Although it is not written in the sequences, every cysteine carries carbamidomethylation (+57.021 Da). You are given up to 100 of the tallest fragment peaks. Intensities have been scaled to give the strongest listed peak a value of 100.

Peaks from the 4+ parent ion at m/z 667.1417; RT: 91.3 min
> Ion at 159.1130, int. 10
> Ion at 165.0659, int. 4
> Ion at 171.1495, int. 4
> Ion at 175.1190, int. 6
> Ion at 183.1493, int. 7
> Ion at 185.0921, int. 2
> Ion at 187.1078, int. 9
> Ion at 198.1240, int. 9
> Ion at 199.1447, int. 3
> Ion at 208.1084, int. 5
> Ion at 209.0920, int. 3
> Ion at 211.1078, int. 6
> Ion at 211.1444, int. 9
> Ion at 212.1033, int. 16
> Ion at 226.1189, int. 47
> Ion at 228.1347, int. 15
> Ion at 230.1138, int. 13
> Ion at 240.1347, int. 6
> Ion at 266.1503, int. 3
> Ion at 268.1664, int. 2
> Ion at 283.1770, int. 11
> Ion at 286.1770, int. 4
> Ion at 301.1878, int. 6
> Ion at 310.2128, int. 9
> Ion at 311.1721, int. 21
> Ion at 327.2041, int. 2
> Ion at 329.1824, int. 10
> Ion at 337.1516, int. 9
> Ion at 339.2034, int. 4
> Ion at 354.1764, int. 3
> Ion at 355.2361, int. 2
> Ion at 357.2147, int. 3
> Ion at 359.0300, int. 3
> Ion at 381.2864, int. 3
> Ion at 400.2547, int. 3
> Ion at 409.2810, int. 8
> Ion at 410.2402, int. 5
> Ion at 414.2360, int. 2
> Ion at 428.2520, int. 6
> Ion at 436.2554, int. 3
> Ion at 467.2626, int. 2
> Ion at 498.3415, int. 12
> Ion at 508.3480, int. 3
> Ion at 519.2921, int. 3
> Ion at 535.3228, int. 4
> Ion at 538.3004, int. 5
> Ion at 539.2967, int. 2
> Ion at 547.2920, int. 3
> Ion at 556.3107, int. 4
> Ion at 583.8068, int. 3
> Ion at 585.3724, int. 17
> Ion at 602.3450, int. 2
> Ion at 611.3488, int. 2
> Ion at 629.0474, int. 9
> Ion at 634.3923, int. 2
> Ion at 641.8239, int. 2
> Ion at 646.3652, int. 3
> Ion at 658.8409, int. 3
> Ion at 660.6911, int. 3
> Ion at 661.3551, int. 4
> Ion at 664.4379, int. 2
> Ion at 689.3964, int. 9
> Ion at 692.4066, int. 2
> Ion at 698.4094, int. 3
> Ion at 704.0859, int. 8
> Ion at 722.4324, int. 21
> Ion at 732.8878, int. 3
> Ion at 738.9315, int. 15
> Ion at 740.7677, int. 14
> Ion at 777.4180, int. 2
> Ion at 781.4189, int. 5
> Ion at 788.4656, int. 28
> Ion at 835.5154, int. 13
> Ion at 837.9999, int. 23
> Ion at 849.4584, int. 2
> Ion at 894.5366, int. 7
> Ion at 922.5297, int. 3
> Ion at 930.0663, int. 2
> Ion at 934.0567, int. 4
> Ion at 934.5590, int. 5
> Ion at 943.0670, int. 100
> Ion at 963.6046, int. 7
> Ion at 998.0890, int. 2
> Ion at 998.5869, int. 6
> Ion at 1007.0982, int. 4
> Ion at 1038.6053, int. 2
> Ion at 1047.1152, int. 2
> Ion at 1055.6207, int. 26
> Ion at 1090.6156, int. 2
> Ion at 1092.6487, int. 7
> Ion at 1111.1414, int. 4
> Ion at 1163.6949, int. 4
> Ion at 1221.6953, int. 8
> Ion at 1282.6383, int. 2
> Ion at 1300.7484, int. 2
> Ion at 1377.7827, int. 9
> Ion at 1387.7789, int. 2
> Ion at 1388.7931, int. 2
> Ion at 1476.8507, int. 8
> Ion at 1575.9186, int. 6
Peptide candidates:
  AASVVQPQPLVVVK(fo)EEKIHSPIIR (highly likely, 90%)
Modifications: formylation on K14
Chemical formula: C121H205N33O34
Precursor mass error: +1.9 ppm
Share of listed intensity explained: 83%
Backbone bonds with an ion: 19 of 23
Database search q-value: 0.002
Protein's organism: Homo sapiens
Residues whose order the peaks leave open: A1-S3, P21-I23
Assigned peaks: 175.1190 y1, 498.3415 y4, 585.3724 y5, 722.4324 y6, 835.5154 y7, 963.6046 y8, 1092.6487 y9, 1221.6953 y10, 611.3488 y10^2, 1377.7827 y11, 689.3964 y11^2, 1476.8507 y12, 738.9315 y12^2, 1575.9186 y13, 788.4656 y13^2, 837.9999 y14^2, 894.5366 y15^2, 943.0670 y16^2, 629.0474 y16^3, 1007.0982 y17^2, 1055.6207 y18^2, 704.0859 y18^3, 230.1138 b3, 329.1824 b4, 428.2520 b5, 556.3107 b6, 781.4189 b8, 1090.6156 b11, 602.3450 y10-18^2, 934.0567 y16-18^2, 934.5590 y16-17^2, 998.0890 y17-18^2, 998.5869 y17-17^2, 1047.1152 y18-17^2, 1111.1414 y19-17^2, 212.1033 b3-18, 311.1721 b4-18, 410.2402 b5-18, 538.3004 b6-18, 301.1878 a4, 400.2547 a5, 159.1130 int SV-28, 171.1495 int VV-28, 183.1493 int PL-28, 185.0921 int SP, 187.1078 int SV, 198.1240 int QP-28, 199.1447 int VV, 211.1444 int PL, 226.1189 int QP, 228.1347 int VQ, 268.1664 int SVV-18, 286.1770 int SVV, 310.2128 int PLV, 327.2041 int VVQ, 339.2034 int QPL, 354.1764 int QPQ, 355.2361 int VVK(fo), 357.2147 int ASVV, 409.2810 int PLVV, 414.2360 int SVVQ, 436.2554 int PQPL, 508.3480 int PLVVV, 535.3228 int PQPLV, 634.3923 int PQPLVV, 664.4379 int PLVVVK(fo)

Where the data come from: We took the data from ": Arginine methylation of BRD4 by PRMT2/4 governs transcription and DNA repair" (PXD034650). Sampled organism(s): Homo sapiens. Protein cleavage by trypsin. Instrument and fragmentation method: Orbitrap Fusion Lumos, HCD.